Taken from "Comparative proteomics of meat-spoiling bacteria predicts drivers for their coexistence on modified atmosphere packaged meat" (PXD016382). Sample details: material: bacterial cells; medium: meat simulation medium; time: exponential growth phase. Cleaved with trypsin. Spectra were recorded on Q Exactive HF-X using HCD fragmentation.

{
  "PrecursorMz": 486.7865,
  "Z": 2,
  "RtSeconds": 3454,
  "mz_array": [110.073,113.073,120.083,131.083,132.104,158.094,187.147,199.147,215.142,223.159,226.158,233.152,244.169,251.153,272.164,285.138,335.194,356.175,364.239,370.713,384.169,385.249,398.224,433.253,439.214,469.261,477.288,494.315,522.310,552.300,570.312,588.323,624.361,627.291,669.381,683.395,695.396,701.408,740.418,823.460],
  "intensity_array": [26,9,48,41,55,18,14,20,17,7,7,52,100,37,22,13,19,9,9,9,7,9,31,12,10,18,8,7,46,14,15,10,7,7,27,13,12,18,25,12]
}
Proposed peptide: [Carbamidomethyl]-TLLHFATL
Certainty: 0.65
Fragment annotation:
110.073,H immonium
120.083,F immonium
131.083,a1
132.104,y1
215.142,y2-H2O
223.159,int(LH-CO)
233.152,y2
244.169,a2
251.153,int(LH)
272.164,b2
285.138,int(HF)
335.194,b5++
356.175,int(HFA)
364.239,int(LLH)
370.713,b6++
385.249,b3
398.224,int(LHF)
433.253,y4-H2O
469.261,int(LHFA)
494.315,a4
522.310,b4
570.312,y5-H2O
588.323,y5
669.381,b5
683.395,y6-H2O
701.408,y6
740.418,b6
823.460,b7-H2O